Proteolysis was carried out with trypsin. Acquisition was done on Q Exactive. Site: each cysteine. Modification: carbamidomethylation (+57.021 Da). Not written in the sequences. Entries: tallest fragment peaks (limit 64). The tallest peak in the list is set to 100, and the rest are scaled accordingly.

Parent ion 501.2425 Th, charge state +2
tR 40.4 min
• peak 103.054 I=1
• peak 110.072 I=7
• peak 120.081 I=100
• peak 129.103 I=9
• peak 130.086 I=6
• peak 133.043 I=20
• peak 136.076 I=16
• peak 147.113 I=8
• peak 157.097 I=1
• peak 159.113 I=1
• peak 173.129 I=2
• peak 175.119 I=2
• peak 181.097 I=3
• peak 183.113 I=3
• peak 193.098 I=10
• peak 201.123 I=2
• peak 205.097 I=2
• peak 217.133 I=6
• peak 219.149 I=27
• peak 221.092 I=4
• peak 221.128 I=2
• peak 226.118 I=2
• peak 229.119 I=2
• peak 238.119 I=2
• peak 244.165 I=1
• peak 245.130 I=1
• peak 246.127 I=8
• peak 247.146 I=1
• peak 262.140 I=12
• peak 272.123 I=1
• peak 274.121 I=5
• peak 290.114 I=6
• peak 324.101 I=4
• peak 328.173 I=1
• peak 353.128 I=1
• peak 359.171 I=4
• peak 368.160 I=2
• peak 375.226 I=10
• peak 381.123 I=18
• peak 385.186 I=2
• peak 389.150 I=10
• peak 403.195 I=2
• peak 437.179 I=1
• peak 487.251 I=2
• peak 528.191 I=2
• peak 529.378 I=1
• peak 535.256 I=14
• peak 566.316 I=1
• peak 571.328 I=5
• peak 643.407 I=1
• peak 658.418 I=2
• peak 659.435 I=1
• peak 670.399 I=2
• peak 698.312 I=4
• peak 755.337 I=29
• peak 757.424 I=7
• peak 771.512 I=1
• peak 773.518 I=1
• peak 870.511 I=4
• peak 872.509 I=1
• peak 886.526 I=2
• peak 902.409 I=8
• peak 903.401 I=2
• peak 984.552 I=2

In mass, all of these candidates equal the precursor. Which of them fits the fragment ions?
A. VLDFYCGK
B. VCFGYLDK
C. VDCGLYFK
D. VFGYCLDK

Final answer: D, VFGYCLDK. In terms of matched b and y ions, the counts are 2 for A, 4 for B, 2 for C and 8 for D.

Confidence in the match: 0.99
Interpreted peaks:
120.081 imm. F
755.337 y6
219.149 a2
133.043 imm. C(cam)
381.123 internal GYC
136.076 imm. Y
535.256 y4
262.140 y2
375.226 y3
193.098 internal GY-CO
389.150 internal CLD
129.103 y1-H2O
902.409 y7
246.127 internal CL-CO
147.113 y1
130.086 y1-NH3
274.121 internal CL
221.092 internal GY
324.101 internal YC
698.312 y5
201.123 internal LD-CO
229.119 internal LD
368.160 internal FGY
528.191 internal FGYC
205.097 internal FG
247.146 b2
Apparently also in the isolation window: VGDPFNLSVGNRPK, charge 3, m/z 500.61; its peaks: b2 157.097, y2 244.165, b3 272.123, y5 571.328, y6 670.399, y8 870.511